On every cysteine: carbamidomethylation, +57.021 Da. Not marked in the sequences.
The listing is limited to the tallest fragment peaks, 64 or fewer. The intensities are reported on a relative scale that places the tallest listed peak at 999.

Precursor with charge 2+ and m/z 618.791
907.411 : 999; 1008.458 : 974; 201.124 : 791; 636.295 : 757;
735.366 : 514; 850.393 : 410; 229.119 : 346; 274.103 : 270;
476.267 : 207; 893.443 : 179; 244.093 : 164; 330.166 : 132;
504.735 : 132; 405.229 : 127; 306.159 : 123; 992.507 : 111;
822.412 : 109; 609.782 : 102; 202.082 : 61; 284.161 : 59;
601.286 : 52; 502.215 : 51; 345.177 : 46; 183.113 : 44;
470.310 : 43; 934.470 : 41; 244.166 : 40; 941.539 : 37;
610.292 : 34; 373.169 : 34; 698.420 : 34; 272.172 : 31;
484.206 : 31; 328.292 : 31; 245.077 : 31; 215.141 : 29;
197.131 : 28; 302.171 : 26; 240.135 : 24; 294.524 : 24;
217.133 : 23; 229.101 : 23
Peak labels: int LT-H2O 197.13 | a2 201.12 | int LT 215.14 | b2 229.12 | int TGD 274.10 | a3 302.17 | y2 306.16 | b3 330.17 | int TGDV 373.17 | y3 405.23 | y4 476.27 | b5-H2O 484.21 | b5 502.22 | y9^2 504.74 | b6 601.29 | precursor-H2O^2 609.78 | y5 636.30 | y6 735.37 | y7 850.39 | y8 907.41 | y9 1008.46
Leading candidate: N(+0.98)LTGDVCAVMR
Estimated probability: 99%
Modified residues: deamidation on N1; Theoretical neutral mass: 1235.5638 Da; Intensity explained: 84%; Cleavages seen: 8 of 10

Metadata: The sample was taken from Homo sapiens. Recorded for this sample: run type: fraction series; material: cell lysate tryptic digest; method: 2D SCX-RP UHPLC-MS/MS, short gradients; fraction: SCX 5 mM salt step. Proteins were cut into peptides with trypsin. Fragment ions were generated by HCD.